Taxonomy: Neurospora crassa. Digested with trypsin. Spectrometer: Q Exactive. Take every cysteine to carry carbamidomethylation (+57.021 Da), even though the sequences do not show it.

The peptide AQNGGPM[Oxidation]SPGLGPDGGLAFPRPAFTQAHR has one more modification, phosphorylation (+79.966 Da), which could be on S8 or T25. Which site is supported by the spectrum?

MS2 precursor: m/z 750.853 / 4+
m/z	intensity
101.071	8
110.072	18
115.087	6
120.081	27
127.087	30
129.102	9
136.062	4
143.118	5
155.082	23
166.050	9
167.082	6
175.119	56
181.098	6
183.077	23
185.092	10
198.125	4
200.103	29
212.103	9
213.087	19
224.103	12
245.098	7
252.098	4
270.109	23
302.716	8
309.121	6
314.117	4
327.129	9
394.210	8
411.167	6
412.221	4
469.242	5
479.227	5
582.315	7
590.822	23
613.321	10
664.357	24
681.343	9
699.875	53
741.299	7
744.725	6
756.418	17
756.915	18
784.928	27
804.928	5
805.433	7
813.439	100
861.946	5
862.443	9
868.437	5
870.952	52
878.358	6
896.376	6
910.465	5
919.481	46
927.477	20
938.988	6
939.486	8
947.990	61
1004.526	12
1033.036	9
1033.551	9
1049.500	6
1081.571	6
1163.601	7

site: S8 | peptide: AQNGGPM[Oxidation]S[Phospho]PGLGPDGGLAFPRPAFTQAHR. Localization to S8 is in line with y12^2 at 699.875, y15^2 at 813.439 and y18^2 at 947.990; localization to T25 is not.

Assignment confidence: 99%
Explained peaks: {"101.071": "immonium Q", "110.072": "immonium H", "120.081": "immonium F", "127.087": "int. GP-28", "155.082": "int. GP", "175.119": "y1", "183.077": "b2-17", "185.092": "int. PD-28", "200.103": "b2", "212.103": "int. GGP", "213.087": "int. PD", "245.098": "int. PM[Oxidation]", "270.109": "int. GPD", "327.129": "int. GPDG", "411.167": "b5-17", "590.822": "y10^2", "613.321": "y17^3", "664.357": "y11^2", "699.875": "y12^2", "741.299": "b8-98", "756.418": "y13^2", "756.915": "y13^2 isotope", "784.928": "y14^2", "804.928": "y15-17^2", "805.433": "y15-17^2 isotope", "813.439": "y15^2", "861.946": "y16-18^2", "862.443": "y16-17^2", "870.952": "y16^2", "919.481": "y17^2", "927.477": "y8", "938.988": "y18-18^2", "939.486": "y18-18^2 isotope", "947.990": "y18^2", "1004.526": "y19^2", "1033.036": "y20^2", "1081.571": "y21^2", "1163.601": "y10-17"}